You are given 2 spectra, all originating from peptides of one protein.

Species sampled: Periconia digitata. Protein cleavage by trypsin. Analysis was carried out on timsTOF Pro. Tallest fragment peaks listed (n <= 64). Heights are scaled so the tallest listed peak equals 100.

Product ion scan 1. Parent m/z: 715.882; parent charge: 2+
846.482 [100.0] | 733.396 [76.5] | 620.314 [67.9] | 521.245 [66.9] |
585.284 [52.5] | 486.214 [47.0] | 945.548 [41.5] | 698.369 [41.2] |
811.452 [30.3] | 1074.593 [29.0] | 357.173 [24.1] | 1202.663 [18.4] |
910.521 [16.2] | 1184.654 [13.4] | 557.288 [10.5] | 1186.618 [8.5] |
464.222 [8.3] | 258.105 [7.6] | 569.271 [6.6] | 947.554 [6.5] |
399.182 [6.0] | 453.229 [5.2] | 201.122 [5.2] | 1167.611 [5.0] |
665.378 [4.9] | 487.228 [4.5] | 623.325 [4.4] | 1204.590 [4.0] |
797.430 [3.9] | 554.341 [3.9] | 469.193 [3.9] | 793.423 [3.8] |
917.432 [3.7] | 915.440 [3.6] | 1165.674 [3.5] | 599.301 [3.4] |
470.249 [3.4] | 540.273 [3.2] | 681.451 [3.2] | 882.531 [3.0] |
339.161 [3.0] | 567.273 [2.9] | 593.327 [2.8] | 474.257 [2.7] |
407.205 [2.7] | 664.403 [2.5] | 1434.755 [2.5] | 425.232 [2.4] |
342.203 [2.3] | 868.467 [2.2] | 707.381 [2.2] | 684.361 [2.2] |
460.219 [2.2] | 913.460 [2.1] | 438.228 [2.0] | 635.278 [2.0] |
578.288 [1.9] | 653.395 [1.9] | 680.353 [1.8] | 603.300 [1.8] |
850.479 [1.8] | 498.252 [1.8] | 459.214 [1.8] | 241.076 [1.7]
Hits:
#1 DIQEVILVGGMTR [99%]
Peak assignments:
407.205	y3
464.222	y4
521.245	y5
620.314	y6
733.396	y7
846.482	y8
945.548	y9
1074.593	y10
1202.663	y11
357.173	b3
486.214	b4
585.284	b5
698.369	b6
811.452	b7
910.521	b8
1184.654	y11-18
339.161	b3-18
469.193	b4-17
567.273	b5-18
680.353	b6-18
201.122	a2
557.288	a5
258.105	int QE
342.203	int EVI

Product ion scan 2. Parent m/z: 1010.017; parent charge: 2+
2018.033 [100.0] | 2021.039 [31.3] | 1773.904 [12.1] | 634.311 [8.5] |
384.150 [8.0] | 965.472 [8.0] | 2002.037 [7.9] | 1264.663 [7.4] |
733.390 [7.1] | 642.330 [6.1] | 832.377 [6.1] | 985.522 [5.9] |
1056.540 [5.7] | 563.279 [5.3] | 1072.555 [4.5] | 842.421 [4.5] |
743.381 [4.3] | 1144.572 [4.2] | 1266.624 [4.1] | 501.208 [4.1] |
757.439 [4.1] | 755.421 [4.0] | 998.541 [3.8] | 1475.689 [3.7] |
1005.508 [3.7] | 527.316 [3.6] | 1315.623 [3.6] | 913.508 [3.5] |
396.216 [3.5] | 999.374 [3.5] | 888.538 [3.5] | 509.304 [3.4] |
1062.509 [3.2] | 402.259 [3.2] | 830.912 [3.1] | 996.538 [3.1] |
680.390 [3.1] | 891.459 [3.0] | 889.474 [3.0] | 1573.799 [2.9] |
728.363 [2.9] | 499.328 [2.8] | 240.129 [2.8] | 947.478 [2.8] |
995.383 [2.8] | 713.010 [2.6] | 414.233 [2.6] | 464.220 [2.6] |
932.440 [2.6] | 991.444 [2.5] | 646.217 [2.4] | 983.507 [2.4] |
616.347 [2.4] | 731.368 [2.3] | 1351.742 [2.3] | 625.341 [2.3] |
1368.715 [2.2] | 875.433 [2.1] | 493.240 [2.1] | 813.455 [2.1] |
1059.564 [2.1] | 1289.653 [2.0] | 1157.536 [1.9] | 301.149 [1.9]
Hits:
#1 GSVIGIDLGTTNSAVAVMEGK [98%]
Peak assignments:
464.220	y4
563.279	y5
634.311	y6
733.390	y7
891.459	y9
1005.508	y10
414.233	b5
527.316	b6
755.421	b8
913.508	b10
1475.689	y15-17
509.304	b6-18
996.538	b11-18
1368.715	b15-17

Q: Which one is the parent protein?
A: Iron-sulfur cluster biogenesis chaperone, mitochondrial (PDIGIT_LOCUS10318, A0A9W4UK86).

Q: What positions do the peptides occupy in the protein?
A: GSVIGIDLGTTNSAVAVMEGK (48-68), DIQEVILVGGMTR (374-386).

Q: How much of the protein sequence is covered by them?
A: Of the 675 residues in the protein, the peptides cover 34, or 5%.